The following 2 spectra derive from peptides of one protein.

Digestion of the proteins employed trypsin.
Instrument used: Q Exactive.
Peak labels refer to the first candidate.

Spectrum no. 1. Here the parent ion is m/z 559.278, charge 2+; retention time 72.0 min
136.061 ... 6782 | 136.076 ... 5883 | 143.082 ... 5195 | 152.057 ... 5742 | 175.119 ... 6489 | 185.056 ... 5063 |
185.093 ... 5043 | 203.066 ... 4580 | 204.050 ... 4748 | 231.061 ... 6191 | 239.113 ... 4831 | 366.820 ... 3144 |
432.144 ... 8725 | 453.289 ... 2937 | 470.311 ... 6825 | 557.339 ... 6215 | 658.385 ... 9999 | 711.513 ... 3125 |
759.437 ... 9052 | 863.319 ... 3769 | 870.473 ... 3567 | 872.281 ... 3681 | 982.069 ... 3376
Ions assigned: y1 at 175.119, y4 at 470.311, y5 at 557.339, y6 at 658.385, y7 at 759.437, b2 at 231.061, y8-NH3 at 870.473, a2 at 203.066, int. SP at 185.093
Peptide: DDQTTSPVVR (confidence 99%)

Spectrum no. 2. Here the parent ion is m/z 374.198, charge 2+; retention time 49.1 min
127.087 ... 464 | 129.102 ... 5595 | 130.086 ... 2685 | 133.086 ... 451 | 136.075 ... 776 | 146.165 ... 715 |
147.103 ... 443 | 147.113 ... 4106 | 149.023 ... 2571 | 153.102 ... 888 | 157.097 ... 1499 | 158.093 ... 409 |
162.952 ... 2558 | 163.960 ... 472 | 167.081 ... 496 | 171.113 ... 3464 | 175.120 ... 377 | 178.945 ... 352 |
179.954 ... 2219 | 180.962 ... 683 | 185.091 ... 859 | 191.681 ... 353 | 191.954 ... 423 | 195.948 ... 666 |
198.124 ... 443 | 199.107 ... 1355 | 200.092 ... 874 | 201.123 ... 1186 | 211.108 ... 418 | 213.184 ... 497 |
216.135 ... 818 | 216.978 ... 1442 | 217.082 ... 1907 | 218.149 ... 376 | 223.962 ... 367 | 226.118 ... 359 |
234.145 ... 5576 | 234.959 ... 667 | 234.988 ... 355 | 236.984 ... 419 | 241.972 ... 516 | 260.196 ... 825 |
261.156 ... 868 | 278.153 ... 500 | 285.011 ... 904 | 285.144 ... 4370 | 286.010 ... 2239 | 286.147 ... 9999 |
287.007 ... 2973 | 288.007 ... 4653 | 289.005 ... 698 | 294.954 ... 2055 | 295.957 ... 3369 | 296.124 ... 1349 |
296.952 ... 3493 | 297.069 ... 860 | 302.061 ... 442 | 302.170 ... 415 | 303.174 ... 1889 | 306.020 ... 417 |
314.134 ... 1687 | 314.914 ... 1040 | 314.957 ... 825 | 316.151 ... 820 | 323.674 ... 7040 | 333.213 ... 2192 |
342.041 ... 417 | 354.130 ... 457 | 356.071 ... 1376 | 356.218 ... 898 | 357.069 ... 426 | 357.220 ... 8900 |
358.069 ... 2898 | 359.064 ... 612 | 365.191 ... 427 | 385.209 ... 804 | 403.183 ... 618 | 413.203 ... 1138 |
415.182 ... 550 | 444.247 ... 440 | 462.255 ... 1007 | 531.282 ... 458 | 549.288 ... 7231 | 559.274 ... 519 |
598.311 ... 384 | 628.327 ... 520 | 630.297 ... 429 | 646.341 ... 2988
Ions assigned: y1 at 147.113, y2 at 234.145, y3 at 333.213, y4 at 462.255, y5 at 549.288, y6 at 646.341, y6^2+ at 323.674, b2 at 199.107, b4 at 415.182, y1-H2O at 129.102, y1-NH3 at 130.086, y2-H2O at 216.135, y4-H2O at 444.247, y5-H2O at 531.282, y6-H2O at 628.327, a2 at 171.113, parent-H2O^2+ at 365.191, int. PSE-H2O at 296.124, int. PSE at 314.134, int. SEV at 316.151, int. SEVS at 403.183, int. PSEV at 413.203
Peptide: TPSEVSK (confidence 99%)

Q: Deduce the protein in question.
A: SMP-30/Gluconolactonase/LRE-like region domain-containing protein (AFUA_8G01980, Q4WBE2, Aspergillus fumigatus).

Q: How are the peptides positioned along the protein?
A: DDQTTSPVVR (89-98), TPSEVSK (227-233).

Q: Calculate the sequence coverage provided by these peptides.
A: 17 of 426 residues; coverage 4%.